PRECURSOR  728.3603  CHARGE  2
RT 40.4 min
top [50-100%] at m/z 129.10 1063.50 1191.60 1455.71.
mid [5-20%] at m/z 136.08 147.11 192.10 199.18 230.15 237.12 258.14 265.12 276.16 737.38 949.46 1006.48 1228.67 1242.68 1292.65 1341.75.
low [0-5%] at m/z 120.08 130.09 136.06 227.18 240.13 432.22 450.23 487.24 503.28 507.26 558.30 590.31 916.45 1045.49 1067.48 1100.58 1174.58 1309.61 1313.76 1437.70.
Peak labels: 147.11 y1 +K; 276.16 y2 +E; 503.28 y4 +NL; 590.31 y5 +S; 737.38 y6 +F; 949.46 y8 +PD; 1006.48 y9 +G; 1063.50 y10 +G; 1191.60 y11 +K; 1292.65 y12 +T; 265.12 b2 +YT; 450.23 b4 +KG; 507.26 b5 +G; 1067.48 b10; 1309.61 b12 +LE; 129.10 y1-H2O; 130.09 y1-NH3; 258.14 y2-H2O; 1045.49 y10-H2O; 1174.58 y11-NH3; 432.22 b4-H2O; 237.12 a2; 1455.71 prec; 230.15 int. TK; 120.08 imm F; 136.08 imm Y
Leading candidate: YTKGGPDFSNLEK, probability 0.99
Molecular formula: C65H98N16O22; Monoisotopic mass: 1454.7042 Da; Precursor mass error: +1.3 ppm; Matched intensity: 87%; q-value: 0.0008

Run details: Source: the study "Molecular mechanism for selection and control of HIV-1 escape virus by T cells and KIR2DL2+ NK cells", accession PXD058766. Organisms in this study: Homo sapiens and Human immunodeficiency virus 1. Conditions of this sample: strain: CD4.221-C*12:02; material: B lymphoblastoid cells; treatment: HIV-1 NL4-3 PolV472A infection; genotype: virus Pol V472A mutant; time: 3 days post infection; extract: HLA class I peptides (W6/32 immunoprecipitation); fraction: odd fraction pool. Prep note: protease digestion skipped. Spectrometer: Q Exactive HF.